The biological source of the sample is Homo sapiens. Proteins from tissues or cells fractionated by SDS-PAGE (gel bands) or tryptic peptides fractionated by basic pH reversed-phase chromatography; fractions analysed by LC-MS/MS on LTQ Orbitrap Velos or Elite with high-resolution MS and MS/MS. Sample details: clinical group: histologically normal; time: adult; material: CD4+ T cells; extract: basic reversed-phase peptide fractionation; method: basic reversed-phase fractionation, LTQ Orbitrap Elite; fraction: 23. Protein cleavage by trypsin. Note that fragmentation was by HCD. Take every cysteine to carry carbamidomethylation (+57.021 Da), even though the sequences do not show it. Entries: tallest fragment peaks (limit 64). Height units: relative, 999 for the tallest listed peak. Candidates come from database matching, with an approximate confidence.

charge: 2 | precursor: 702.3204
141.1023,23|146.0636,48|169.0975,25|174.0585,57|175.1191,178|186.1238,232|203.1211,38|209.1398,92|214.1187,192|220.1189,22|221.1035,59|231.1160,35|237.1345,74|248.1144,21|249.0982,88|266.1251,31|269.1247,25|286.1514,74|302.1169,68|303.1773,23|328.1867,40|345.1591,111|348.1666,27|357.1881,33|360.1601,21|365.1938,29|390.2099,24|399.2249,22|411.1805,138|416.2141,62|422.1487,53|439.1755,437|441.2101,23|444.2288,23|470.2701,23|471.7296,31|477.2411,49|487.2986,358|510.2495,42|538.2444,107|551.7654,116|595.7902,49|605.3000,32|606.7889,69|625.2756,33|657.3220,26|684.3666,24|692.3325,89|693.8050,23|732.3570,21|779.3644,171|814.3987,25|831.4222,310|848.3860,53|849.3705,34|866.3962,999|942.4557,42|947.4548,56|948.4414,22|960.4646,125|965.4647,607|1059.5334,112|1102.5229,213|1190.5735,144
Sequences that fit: {"(ac)-MQHVSSSQSSQR": "99%"}
Calculated monoisotopic mass: 1402.6259 Da | Precursor mass error: +0.2 ppm | Share of listed intensity explained: 63% | Protein match: Putative EP400-like protein (EP400P1, Q6ZTU2) | Protein positions: 1-12 | Neutral mass: 1402.626 Da | Residues whose order the peaks leave open: none
Assignments:
a1 146.0636
b1 174.0585
y1 175.1191
internal HV-CO 209.1398
internal HV 237.1345
internal QH 266.1251
y2-NH3 286.1514
b2 302.1169
y2 303.1773
internal QHV 365.1938
y3 390.2099
a3 411.1805
b3-NH3 422.1487
b3 439.1755
y4 477.2411
a4 510.2495
b4 538.2444
y10++ 551.7654
y5 605.3000
y11-H2O++ 606.7889
b5 625.2756
y6 692.3325
prec-NH3++ 693.8050
y7 779.3644
y8-H2O 848.3860
y8-NH3 849.3705
y8 866.3962
y9-H2O 947.4548
y9-NH3 948.4414
y9 965.4647
y10 1102.5229